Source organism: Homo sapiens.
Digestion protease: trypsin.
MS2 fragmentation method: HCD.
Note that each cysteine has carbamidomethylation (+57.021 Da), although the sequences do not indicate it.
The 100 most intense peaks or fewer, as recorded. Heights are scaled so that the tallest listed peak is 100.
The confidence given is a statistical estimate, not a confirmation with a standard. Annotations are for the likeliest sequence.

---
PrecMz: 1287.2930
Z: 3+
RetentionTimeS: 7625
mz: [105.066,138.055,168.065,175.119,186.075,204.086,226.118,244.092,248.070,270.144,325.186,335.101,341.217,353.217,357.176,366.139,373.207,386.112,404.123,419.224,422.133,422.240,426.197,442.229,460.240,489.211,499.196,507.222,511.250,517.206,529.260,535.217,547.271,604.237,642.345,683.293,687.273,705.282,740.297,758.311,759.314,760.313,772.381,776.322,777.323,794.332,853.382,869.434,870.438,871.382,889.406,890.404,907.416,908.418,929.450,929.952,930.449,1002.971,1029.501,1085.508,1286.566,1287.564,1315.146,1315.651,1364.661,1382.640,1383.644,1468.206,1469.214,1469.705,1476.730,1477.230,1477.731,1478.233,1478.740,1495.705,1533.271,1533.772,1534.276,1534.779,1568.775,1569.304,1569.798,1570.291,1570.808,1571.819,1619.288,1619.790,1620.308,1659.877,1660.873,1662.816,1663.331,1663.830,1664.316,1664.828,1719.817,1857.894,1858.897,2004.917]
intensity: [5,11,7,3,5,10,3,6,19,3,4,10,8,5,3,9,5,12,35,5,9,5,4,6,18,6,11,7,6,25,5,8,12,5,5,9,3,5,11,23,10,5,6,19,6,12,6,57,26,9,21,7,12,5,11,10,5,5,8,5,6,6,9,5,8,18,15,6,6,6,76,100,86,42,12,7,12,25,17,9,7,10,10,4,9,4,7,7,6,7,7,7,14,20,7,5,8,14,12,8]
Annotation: 460.240 y4, 547.271 y5, 772.381 y7, 869.434 y8, 1085.508 y10, 1382.640 y13, 1857.894 y17, 929.450 y17 2+, 1029.501 y19 2+, 1476.730 y27 2+, 1533.271 y28 2+, 1568.775 y29 2+, 1662.816 y31 2+, 248.070 b2, 335.101 b3, 422.133 b4, 535.217 b5, 794.332 b8, 907.416 b9, 442.229 y4-H2O, 529.260 y5-H2O, 1468.206 y27-NH3 2+, 404.123 b4-H2O, 517.206 b5-H2O, 604.237 b6-H2O, 705.282 b7-H2O, 776.322 b8-H2O, 889.406 b9-H2O, 507.222 a5, 226.118 internal PQ, 244.092 internal NE, 325.186 internal PQV, 373.207 internal ISTA, 683.293 internal PQVNED, 777.323 b8-H2O M+1, 870.438 y8 M+1, 890.404 b9-H2O M+1, 908.418 b9 M+1, 929.952 y17 2+ M+1, 930.449 y17 2+ M+2, 1383.644 y13 M+1, 1477.230 y27 2+ M+1, 1477.731 y27 2+ M+2, 1478.233 y27 2+ M+3, 1533.772 y28 2+ M+1, 1534.276 y28 2+ M+2, 1534.779 y28 2+ M+3, 1663.331 y31 2+ M+1, 1663.830 y31 2+ M+2, 1858.897 y17 M+1
Candidate: SCSSISTALPQVNEDLVSLPHQLPEASEPPQSPSEK as its M+1 isotope (0.90)
Modified residues: only the fixed ones | Formula: C164H264N44O61S | Theoretical neutral mass: 3857.8629 Da | Matched intensity: 71% | Protein: Ubiquitin carboxyl-terminal hydrolase 36 (USP36, Q9P275) | Location: 776-811 | Taxon: Homo sapiens | Neutral mass: 3858.857 Da (M+1 peak) | Order not shown by the fragments: S1-C2, S6-T7, P10-V17, S18-L19, P20-L23, P24-A26, S27-E28, P30-Q31, P33-K36